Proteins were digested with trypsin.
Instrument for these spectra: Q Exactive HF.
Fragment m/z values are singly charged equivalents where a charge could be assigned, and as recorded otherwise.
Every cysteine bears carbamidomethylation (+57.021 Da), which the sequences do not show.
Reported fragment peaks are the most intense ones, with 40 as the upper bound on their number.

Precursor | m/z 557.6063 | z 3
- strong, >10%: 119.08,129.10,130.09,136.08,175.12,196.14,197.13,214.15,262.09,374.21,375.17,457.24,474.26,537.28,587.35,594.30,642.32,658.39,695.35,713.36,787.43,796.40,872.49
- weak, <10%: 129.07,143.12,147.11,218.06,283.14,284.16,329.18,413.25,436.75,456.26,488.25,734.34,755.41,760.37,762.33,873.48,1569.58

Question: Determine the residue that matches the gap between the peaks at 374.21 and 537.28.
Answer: The residue mass of tyrosine (Y) is 163.06, which matches the gap of 163.07.

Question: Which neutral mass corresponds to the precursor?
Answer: The m/z less the proton mass (1.00728), all multiplied by 3, is 1669.797 Da.

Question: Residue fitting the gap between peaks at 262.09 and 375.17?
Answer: The interval measures 113.08 and matches leucine or isoleucine (L/I), residue mass 113.08.

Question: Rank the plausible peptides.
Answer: TCLLGCGITTGYGAAR
Conf.: 0.99
Lower-ranked matches: none found

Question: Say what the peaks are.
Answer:
* 129.07 = internal GA
* 136.08 = immonium Y
* 175.12 = y1
* 218.06 = internal GC
* 262.09 = b2
* 374.21 = y4
* 375.17 = b3
* 537.28 = y5
* 594.30 = y6
* 695.35 = y7
* 734.34 = a7
* 762.33 = b7
* 796.40 = y8

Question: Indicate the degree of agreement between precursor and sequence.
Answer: Error in ppm: +3.3 (calculated m/z 557.6045).

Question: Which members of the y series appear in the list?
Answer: y1, y4, y5, y6, y7 and y8.

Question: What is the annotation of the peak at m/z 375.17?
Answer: m/z 375.17 corresponds to b3, i.e. the first 3 residues (TCL), charge 1+.